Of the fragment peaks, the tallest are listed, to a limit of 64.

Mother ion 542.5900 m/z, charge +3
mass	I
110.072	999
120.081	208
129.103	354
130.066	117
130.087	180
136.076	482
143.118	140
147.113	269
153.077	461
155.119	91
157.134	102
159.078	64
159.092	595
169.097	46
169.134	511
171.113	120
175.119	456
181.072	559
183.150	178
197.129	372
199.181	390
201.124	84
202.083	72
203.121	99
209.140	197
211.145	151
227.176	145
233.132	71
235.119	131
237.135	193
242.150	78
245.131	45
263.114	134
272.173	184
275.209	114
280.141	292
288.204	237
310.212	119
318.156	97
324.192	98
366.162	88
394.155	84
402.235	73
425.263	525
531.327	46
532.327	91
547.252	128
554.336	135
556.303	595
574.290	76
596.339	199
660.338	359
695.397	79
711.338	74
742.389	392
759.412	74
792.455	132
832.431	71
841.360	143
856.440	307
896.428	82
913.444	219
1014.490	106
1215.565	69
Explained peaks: immonium H 110.07; a1 153.08; int TG 159.08; immonium W 159.09; y1 175.12; b1 181.07; int SN 202.08; b2 280.14; y2 288.20; y3 425.26; y4 556.30; y5 742.39; y7-NH3 896.43; y7 913.44; y8 1014.49; y10 1215.57
Top hit: [Carbamyl]-HVMSNTGNWMHIR, probability 0.90
Modifications: carbamylation on the N-terminus; Formula: C68H104N24O19S2; Monoisotopic mass: 1624.7351 Da; Bond coverage: 10 of 12; From protein: Nucleoporin NUP35 (NUP35, Q8NFH5); Position in protein: 202-214; Order taken from the database: S4-N5, G7-N8

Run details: The specimen is from Homo sapiens. Conditions of this sample: strain: HEK293T; material: cells; method: Q Exactive, data-dependent MS/MS. Protein digestion was performed with trypsin. Peptides were fragmented with HCD.